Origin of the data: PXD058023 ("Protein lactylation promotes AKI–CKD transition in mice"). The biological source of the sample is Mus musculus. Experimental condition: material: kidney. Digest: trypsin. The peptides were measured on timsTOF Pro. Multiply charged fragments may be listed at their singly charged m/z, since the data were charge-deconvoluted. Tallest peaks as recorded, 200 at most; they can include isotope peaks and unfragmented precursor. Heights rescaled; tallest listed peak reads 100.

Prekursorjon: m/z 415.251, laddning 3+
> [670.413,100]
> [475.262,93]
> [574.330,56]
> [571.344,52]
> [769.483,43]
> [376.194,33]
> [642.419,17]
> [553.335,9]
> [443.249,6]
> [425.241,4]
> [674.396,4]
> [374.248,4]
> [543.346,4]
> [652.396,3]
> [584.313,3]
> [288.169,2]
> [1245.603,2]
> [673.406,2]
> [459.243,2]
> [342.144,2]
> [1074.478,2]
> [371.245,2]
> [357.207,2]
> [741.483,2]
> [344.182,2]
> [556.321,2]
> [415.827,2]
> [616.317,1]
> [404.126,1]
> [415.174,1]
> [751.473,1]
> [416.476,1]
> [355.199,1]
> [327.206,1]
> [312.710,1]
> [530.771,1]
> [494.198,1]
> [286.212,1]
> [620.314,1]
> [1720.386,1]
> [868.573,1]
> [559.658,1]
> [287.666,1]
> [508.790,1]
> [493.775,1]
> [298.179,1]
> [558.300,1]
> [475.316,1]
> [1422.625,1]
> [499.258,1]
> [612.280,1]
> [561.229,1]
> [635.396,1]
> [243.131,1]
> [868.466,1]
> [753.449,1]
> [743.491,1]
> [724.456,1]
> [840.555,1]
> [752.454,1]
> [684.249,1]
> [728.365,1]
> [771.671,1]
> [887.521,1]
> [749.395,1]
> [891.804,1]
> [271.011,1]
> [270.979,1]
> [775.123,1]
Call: K[hydroxyisobutyryl]VEKVVVSNR, favoured; else KVEK[hydroxyisobutyryl]VVVSNR, outside chance
The peaks do not settle the modification site.
Source protein: Heat shock protein HSP 90-alpha (Hsp90aa1, P07901) | Protein positions: 583-592
Assigned peaks (best match):
* 286.212 = a2
* 287.666 = y5^2+
* 376.194 = y3
* 425.241 = b3-H2O
* 443.249 = b3
* 475.262 = y4
* 543.346 = a4
* 553.335 = b4-H2O
* 556.321 = y5-H2O
* 571.344 = b4
* 574.330 = y5
* 642.419 = a5
* 652.396 = b5-H2O
* 670.413 = b5
* 741.483 = a6
* 751.473 = b6-H2O
* 752.454 = b6-NH3
* 769.483 = b6